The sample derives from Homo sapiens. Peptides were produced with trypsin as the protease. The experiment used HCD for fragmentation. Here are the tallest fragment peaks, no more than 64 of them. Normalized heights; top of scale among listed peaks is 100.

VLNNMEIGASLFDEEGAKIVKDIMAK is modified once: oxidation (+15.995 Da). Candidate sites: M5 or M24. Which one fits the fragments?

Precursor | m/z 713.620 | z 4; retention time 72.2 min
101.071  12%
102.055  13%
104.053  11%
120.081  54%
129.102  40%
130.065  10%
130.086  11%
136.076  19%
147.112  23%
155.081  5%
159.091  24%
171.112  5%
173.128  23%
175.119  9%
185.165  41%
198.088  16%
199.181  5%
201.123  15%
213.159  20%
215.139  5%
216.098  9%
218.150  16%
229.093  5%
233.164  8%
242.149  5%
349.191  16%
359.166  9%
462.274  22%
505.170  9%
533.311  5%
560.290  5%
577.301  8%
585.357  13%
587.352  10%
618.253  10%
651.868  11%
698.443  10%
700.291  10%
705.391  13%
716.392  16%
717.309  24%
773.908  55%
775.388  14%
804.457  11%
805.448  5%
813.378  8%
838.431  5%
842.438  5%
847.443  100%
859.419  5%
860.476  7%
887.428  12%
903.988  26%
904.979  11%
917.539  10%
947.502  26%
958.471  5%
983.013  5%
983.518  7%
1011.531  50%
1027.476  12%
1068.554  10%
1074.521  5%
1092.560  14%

The observation of y14^2+ at 773.908, y15^2+ at 847.443 and y19^2+ at 1011.531 is consistent with M5 and inconsistent with M24. The modification sits at M5, so the peptide is VLNNM(+15.99)EIGASLFDEEGAKIVKDIMAK.

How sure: very high
Ion assignments:
imm(E): 102.055
imm(M): 104.053
imm(F): 120.081
y1-H2O: 129.102
y1-NH3: 130.086
y1: 147.112
IG internal: 171.112
a2: 185.165
GAS-H2O internal: 198.088
y2-NH3: 201.123
b2: 213.159
GAS internal: 216.098
y2: 218.150
NN internal: 229.093
IGA internal: 242.149
y3: 349.191
y4: 462.274
NNM(+15.99)E internal: 505.170
y5: 577.301
y11^2+: 587.352
y12^2+: 651.868
b6-NH3: 700.291
y6: 705.391
y13^2+: 716.392
y14^2+: 773.908
y7: 804.457
b7-NH3: 813.378
y15-H2O^2+: 838.431
y15^2+: 847.443
b8: 887.428
y16^2+: 903.988
y8: 917.539
y17^2+: 947.502
b9: 958.471
y18^2+: 983.013
y18^2+ M+1: 983.518
y19^2+: 1011.531
b10-H2O: 1027.476